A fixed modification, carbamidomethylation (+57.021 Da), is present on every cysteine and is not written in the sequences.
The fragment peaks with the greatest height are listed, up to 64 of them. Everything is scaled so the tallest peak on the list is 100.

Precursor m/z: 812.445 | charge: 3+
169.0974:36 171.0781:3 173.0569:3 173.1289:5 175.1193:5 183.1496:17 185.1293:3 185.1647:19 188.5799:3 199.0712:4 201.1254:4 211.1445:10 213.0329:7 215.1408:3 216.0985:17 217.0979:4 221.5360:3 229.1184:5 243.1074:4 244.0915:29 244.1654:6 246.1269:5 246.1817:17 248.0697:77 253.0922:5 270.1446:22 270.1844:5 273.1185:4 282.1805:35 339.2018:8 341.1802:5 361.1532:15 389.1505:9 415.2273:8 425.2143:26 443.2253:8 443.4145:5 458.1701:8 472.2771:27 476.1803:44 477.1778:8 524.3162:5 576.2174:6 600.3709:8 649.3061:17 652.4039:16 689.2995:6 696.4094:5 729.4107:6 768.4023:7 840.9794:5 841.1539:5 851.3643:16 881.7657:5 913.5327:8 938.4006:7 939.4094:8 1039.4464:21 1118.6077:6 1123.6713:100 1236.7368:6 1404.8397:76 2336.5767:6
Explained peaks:
  246.18 y2 +VK
  472.28 y4 +PE
  600.37 y5 +K
  729.41 y6 +E
  913.53 y8 +AL
  1123.67 y10 +PL
  1404.84 y13 +PAI
  248.07 b2 +SC
  361.15 b3 +L
  476.18 b4 +D
  458.17 b4-H2O
  169.10 int(PA)
  183.15 int(LP-CO)
  185.13 int(AI)
  201.13 int(LD-CO)
  211.14 int(LP)
  216.10 int(SGA)
  229.12 int(LD)
  273.12 int(GSGA)
  282.18 int(LPA)
  339.20 int(AGLP)
  389.15 int(CLD)
  652.40 int(PLALEK)
  217.10 int(SGA) iso1
  477.18 b4 iso1
Plausible peptides:
- SCLDIGSGAGLPAIPLALEKPEVK	90%
Modifications: only the fixed ones; Calculated mass: 2434.3141 Da; Explained intensity: 64%; Protein match: Ribosomal RNA small subunit methyltransferase G (rsmG, O25703); Protein positions: 49-72; Organism: Helicobacter pylori; Order not shown by the fragments: S1-C2, I5-L11, P12-I14, P15-L16, A17-L18, P21-E22, V23-K24

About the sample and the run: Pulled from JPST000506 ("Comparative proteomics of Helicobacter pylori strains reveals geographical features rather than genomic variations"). Sample conditions: organism: Helicobacter pylori. Protein cleavage by trypsin.